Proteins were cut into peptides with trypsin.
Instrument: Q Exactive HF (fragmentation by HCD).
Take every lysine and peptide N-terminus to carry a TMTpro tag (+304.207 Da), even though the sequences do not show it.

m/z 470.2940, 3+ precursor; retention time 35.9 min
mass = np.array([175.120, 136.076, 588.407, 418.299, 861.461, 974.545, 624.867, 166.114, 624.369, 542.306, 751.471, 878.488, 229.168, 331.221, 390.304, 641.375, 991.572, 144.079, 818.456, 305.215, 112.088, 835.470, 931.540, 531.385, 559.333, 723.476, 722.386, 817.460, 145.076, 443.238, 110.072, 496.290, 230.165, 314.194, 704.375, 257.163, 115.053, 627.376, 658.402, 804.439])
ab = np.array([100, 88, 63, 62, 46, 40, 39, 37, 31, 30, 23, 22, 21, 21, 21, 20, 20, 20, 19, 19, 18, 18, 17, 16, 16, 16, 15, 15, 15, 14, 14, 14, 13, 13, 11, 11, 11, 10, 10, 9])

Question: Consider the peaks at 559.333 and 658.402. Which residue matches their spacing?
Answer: A difference of 99.069 is observed; it matches valine (V), residue mass 99.068.

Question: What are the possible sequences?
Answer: IIGYVVERR
How sure: 0.99

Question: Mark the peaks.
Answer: 175.120 y1+, 136.076 Imm-Y, 588.407 b3+, 418.299 b1+, 861.461 y7-NH3+, 974.545 y8-NH3+, 166.114 y2++, 542.306 y4-NH3+, 751.471 b4+, 878.488 y7+, 331.221 y2+, 390.304 a1+, 641.375 y5-NH3+, 991.572 y8+, 305.215 intact tag, 112.088 Imm-R-NH3, 531.385 b2+, 559.333 y4+, 723.476 a4+, 443.238 y3-NH3+, 496.290 y8++, 314.194 y2-NH3+, 658.402 y5+, 804.439 y6-NH3+